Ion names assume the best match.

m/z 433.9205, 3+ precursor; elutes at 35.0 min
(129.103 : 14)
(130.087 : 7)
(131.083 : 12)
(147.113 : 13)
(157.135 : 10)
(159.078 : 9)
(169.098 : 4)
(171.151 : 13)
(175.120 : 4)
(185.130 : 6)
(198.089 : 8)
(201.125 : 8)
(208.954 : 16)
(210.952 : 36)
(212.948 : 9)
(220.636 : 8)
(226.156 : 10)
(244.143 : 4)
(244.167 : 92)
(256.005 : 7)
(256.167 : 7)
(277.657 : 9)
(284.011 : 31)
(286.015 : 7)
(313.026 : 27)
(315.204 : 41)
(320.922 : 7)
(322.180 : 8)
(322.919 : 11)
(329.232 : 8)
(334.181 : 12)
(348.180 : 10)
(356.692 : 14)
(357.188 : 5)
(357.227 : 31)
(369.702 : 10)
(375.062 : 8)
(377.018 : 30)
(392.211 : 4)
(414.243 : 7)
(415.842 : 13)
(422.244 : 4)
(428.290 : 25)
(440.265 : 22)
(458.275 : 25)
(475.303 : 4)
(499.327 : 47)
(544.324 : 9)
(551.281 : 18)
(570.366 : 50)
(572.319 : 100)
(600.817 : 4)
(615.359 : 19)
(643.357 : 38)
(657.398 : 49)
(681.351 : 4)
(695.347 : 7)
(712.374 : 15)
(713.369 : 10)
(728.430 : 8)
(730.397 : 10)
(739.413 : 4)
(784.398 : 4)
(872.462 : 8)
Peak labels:
147.11 y1
244.17 y2
315.20 y3
428.29 y4
499.33 y5
570.37 y6
657.40 y7
728.43 y8
244.14 b2
357.23 b3
458.28 b4
572.32 b5
643.36 b6
322.18 b6²⁺
872.46 b9
129.10 y1-H2O
130.09 y1-NH3
226.16 y2-H2O
440.27 b4-H2O
220.64 b4-H2O²⁺
277.66 b5-H2O²⁺
712.37 b7-H2O
713.37 b7-NH3
356.69 b7-H2O²⁺
357.19 b7-NH3²⁺
784.40 b8-NH3
392.21 b8-H2O²⁺
329.23 a3
544.32 a5
615.36 a6
131.08 internal AS-CO
157.14 internal AI-CO
159.08 internal AS
169.10 internal AP
185.13 internal AI
201.13 internal SI
256.17 internal AAI
Likeliest peptide: RSITNASAAIAPK, 0.99
Elemental formula: C55H98N18O18; Monoisotopic mass: 1298.7306 Da; Precursor mass error: +6.9 ppm; Backbone bonds with an ion: 11 of 12; Protein match: Cytochrome P450 4F12 (CYP4F12, Q9HCS2); Position in protein: 108-120; Organism: Homo sapiens; Measured neutral mass: 1298.740 Da; Residues whose order the peaks leave open: R1-S2

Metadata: The sample comes from Homo sapiens. The peptide ions were fragmented by HCD.